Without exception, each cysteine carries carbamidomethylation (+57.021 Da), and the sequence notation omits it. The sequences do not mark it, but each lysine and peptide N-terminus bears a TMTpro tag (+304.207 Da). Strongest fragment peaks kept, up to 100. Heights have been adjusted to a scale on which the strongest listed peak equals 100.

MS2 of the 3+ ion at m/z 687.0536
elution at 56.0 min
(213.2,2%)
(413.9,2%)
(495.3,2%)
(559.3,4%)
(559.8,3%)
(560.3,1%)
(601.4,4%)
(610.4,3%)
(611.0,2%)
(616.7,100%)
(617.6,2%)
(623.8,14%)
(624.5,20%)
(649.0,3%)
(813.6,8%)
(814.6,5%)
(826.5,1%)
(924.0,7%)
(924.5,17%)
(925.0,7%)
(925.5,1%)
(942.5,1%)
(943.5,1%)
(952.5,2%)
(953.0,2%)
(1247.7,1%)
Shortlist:
1. VVADHYQEPAKPP (prob. 90%)
Elemental formula: C82[13C]14H149N19[15N]4O26
Theoretical neutral mass: 2058.1395 Da
Cleavages seen: 5 of 12
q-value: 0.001
Precursor neutral mass: 2058.139 Da
Peptide ends: one end was not made by the enzyme
Peak assignments: 213.2 [y2+] | 413.9 [b5++] | 559.3 [b7++] | 616.7 [b11+++] | 623.8 [b8++] | 649.0 [b12+++] | 813.6 [y5+] | 814.6 [y5+ isotope] | 826.5 [b5+] | 924.0 [b11++] | 942.5 [y6+]

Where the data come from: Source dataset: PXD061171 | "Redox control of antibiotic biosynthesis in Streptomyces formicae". Organism: Streptomyces formicae. The sample: material: whole-cell biomass; medium: SFM agar; time: 5 days growth. The digesting enzyme was trypsin. Mass spectrometer Orbitrap Eclipse, fragmentation CID. Low-resolution MS/MS; allow 0.5 m/z on fragment masses.